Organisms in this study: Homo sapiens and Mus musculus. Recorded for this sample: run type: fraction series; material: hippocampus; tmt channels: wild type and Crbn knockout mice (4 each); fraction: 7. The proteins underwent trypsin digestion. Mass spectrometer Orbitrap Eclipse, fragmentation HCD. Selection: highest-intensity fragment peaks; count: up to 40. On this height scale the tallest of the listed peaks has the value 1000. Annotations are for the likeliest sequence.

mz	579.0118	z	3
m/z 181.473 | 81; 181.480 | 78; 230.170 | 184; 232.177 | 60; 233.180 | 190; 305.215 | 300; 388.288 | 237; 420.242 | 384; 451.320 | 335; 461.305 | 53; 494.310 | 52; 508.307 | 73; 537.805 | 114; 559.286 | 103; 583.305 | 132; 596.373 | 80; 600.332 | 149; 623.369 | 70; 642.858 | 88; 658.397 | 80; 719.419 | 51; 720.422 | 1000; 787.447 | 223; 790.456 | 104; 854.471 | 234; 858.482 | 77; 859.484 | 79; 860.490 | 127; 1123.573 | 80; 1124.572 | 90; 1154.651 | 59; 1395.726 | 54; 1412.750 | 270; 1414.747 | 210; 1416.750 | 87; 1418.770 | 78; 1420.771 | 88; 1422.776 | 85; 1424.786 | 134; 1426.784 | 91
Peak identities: 451.320 -> y1 | 623.369 -> y3 | 720.422 -> y4 | 658.397 -> y6 2+ | 420.242 -> b1 | 583.305 -> b2 | 508.307 -> b3 2+ | 642.858 -> b6 2+ | 305.215 -> tag ion
Best match: (tmtpro)-DYK(tmtpro)PGDK(tmtpro), 0.99
Modifications: a TMTpro tag on the N-terminus, a TMTpro tag on K3 and a TMTpro tag on K7; Precursor mass error: +0.1 ppm; Matched intensity: 41%; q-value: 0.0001; Measured neutral mass: 1734.014 Da